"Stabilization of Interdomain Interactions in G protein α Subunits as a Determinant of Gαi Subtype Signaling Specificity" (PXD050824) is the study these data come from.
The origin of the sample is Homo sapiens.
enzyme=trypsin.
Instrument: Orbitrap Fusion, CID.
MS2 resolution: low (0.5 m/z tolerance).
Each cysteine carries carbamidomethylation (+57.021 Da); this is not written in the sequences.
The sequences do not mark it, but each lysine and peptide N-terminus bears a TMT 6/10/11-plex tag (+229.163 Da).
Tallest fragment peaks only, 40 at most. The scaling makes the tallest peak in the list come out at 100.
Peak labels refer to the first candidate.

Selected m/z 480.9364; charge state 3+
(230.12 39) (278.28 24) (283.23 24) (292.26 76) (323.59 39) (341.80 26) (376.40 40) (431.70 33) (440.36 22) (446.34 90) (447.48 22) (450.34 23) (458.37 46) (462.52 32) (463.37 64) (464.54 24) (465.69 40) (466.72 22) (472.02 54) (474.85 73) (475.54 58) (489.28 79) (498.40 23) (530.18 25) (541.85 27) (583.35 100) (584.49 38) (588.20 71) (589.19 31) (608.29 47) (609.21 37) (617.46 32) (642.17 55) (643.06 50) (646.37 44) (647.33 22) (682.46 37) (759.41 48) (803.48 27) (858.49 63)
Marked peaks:
m/z 283.23: y5-18^2
m/z 292.26: y5^2
m/z 341.80: y6^2
m/z 446.34: y4
m/z 447.48: y4+i
m/z 498.40: b7^2
m/z 541.85: b8^2
m/z 583.35: y5
m/z 584.49: y5+i
m/z 646.37: b4
m/z 647.33: b4+i
m/z 682.46: y6
m/z 759.41: b5
m/z 858.49: b6
Shortlist: {"GQCALVHSALR": 0.99}
Modifications: only the fixed ones
Theoretical neutral mass: 1439.7870 Da
Intensity explained: 37%
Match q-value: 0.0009
Protein's organism: Homo sapiens